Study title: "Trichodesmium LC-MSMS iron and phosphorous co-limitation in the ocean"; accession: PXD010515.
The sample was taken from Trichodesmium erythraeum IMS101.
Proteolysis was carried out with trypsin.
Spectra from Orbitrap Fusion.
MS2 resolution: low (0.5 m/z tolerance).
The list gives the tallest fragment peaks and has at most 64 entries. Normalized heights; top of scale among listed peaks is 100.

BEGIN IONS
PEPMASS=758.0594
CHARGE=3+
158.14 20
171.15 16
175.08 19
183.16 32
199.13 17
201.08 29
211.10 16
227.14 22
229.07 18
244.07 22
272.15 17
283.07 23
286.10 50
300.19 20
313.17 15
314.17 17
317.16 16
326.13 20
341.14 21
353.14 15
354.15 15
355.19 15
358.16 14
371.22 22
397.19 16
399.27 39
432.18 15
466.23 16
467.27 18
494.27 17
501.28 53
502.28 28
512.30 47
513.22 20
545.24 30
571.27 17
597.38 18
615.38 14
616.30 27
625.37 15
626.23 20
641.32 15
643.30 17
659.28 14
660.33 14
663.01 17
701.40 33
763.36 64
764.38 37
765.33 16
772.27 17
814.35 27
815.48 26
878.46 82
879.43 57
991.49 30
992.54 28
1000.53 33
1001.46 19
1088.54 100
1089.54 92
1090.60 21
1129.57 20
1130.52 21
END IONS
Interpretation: LGDILLMENGQPLDFDLAAAR, 0.99
Chemical formula: C100H162N26O32S
Monoisotopic mass: 2271.1569 Da
Error: -0.2 ppm
Bonds covered: 13 of 20
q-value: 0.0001
From protein: Arginine biosynthesis bifunctional protein ArgJ (argJ, Q11AB4)
Position in protein: 343-363
Protein's organism: Trichodesmium erythraeum
Observed mass: 2271.156 Da
Identified fragments:
171.15	b(2)
175.08	y(1)
229.07	y(2)-NH3
286.10	b(3)
317.16	y(3)
371.22	y(4)-NH3 or a(4)
399.27	b(4)
494.27	b(5)-H2O
501.28	y(5)
512.30	b(5)
513.22	b(5) 13C
545.24	y(10) 2+
597.38	a(6)
616.30	y(6)
625.37	b(6)
641.32	b(12) 2+
763.36	y(7)
764.38	y(7) 13C
878.46	y(8)
879.43	y(8) 13C
991.49	y(9)
1088.54	y(10)